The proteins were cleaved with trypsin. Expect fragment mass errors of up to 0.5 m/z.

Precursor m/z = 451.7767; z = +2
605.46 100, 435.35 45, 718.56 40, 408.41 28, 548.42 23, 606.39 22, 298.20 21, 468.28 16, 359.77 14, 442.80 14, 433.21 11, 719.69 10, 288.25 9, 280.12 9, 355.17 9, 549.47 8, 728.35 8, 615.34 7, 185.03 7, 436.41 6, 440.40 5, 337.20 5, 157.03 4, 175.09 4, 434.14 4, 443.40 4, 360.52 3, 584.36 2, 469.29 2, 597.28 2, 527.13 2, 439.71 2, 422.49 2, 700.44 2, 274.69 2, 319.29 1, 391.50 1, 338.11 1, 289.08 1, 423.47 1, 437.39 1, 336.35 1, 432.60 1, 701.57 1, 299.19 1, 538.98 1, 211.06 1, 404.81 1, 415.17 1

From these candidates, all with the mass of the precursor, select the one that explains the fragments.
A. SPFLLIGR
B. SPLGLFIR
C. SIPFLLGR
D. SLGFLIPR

Select B (SPLGLFIR).

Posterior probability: 99%
Fragment annotation: y1 (175.09), y2 (288.25), y3 (435.35), y4 (548.42), y5 (605.46), y6 (718.56), y6++ (359.77), y7++ (408.41), b2 (185.03), b3 (298.20), b4 (355.17), b5 (468.28), b6 (615.34), b7 (728.35), b3-H2O (280.12), b4-H2O (337.20), b6-H2O (597.28), parent-H2O++ (442.80), y3 isotope (436.41), b5 isotope (469.29), y4 isotope (549.47), y5 isotope (606.39), y6 isotope (719.69)